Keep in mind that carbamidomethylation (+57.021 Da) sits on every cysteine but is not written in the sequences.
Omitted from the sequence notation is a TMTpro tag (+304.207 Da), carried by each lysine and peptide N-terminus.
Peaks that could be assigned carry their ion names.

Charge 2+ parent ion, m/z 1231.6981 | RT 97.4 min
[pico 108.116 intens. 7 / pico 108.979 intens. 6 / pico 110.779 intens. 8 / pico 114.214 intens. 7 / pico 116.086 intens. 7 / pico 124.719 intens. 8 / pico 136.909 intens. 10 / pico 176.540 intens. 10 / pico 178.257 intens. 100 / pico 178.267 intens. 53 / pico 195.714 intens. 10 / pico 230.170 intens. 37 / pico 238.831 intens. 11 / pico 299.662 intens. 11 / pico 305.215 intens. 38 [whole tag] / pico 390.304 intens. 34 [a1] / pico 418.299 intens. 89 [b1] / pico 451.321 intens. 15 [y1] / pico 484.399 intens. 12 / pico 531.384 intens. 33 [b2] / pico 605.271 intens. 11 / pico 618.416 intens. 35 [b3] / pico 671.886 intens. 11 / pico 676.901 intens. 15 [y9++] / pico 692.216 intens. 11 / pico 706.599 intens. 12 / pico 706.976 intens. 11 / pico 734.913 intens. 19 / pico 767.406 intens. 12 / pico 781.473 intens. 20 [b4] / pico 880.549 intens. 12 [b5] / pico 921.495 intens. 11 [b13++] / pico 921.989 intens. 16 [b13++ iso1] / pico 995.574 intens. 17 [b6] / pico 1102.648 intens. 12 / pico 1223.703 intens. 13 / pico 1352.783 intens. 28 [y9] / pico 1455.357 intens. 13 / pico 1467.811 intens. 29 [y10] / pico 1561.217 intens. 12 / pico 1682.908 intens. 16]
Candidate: LLSYVDDEAFIRDVAK [99%]
PTMs: only the fixed ones; Formula: C100[13C]14H182N22[15N]4O33; Cleavages seen: 9 of 15; Stretches of unproven order: E8-D13, V14-A15

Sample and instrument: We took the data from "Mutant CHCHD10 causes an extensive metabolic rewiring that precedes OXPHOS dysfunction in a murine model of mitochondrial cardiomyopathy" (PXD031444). This one is from Mus musculus. The sample: material: heart. The protease here was trypsin. Data were collected with HCD fragmentation on Orbitrap Fusion Lumos.